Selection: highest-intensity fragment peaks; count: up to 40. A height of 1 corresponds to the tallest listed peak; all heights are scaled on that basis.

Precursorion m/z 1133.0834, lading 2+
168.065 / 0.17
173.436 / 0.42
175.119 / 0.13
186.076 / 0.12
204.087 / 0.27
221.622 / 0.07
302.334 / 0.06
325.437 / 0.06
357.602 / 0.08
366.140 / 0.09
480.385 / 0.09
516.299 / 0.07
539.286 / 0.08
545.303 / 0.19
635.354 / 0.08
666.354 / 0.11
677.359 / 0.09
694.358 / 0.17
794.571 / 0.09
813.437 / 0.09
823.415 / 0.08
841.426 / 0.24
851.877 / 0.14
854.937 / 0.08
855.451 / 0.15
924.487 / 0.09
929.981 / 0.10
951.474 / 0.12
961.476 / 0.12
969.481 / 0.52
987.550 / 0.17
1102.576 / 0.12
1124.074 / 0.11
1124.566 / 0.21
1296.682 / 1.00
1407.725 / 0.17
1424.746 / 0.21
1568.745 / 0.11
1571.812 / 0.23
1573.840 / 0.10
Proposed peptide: GTIEGVHFQPPDTLLDAEAVR
Certainty: strong
Theoretical neutral mass: 2264.1437 Da
Mass error: +3.8 ppm
Intensity explained: 63%
Bonds covered: 8 of 20
Organism: Mus musculus
Order not fixed by the main ion series: G1-V6, T13-D16, A17-V20
Peaks accounted for: 175.119 is y1; 539.286 is b6-H2O; 545.303 is y5; 666.354 is a7; 694.358 is b7; 813.437 is a8; 823.415 is b8-H2O; 841.426 is b8; 854.937 is y15(2+); 855.451 is y15(2+)+i; 951.474 is b9-H2O; 969.481 is b9; 987.550 is y9; 1102.576 is y10; 1124.074 is parent-H2O(2+); 1124.566 is parent-NH3(2+); 1296.682 is y12; 1407.725 is y13-NH3; 1424.746 is y13; 1571.812 is y14

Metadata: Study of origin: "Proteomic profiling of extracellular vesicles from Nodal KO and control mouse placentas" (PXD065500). Sample origin: Mus musculus. Conditions of this sample: material: placental extracellular vesicles; time: embryonic day 10.5; extract: size exclusion chromatography EVs, gel band. Peptides were generated by digestion with trypsin. What were the spectra measured on? Orbitrap Fusion.